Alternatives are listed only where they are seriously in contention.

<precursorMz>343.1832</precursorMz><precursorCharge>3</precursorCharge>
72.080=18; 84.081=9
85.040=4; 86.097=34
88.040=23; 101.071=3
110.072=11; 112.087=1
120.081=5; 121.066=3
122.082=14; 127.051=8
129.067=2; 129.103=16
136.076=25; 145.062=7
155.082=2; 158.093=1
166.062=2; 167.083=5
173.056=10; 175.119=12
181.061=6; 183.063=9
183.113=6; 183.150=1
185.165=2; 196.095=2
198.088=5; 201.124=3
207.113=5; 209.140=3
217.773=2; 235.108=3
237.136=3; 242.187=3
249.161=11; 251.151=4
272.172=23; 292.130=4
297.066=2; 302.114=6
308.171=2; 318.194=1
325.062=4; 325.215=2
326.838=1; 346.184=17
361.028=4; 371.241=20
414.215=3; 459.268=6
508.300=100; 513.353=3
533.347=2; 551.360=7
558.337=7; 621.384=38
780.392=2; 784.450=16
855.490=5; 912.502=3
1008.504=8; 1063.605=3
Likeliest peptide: DGAYIHVPR - 0.99
Modifications: none
Calculated monoisotopic mass: 1026.5247 Da
Mass error: +3.0 ppm
Intensity explained: 66%
Species: Homo sapiens
Observed mass: 1026.528 Da
Peak labels: 175.119: y1, 272.172: y2, 371.241: y3, 508.300: y4, 621.384: y5, 784.450: y6, 855.490: y7, 912.502: y8, 173.056: b2, 158.093: y1-17, 88.040: a1, 145.062: a2, 101.071: GA-28 internal, 129.067: GA internal, 207.113: AY-28 internal, 209.140: HV-28 internal, 235.108: AY internal, 237.136: HV internal, 251.151: IH internal, 292.130: GAY internal, 414.215: YIH internal, 72.080: V immonium, 86.097: L/I immonium, 110.072: H immonium, 112.087: R-17 immonium, 136.076: Y immonium

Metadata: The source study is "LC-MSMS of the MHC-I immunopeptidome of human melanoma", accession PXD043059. Species of origin: Homo sapiens. Sample conditions: extract: MHC class I immunoprecipitated peptides. Protease: none. The measurements were made on orbitrap.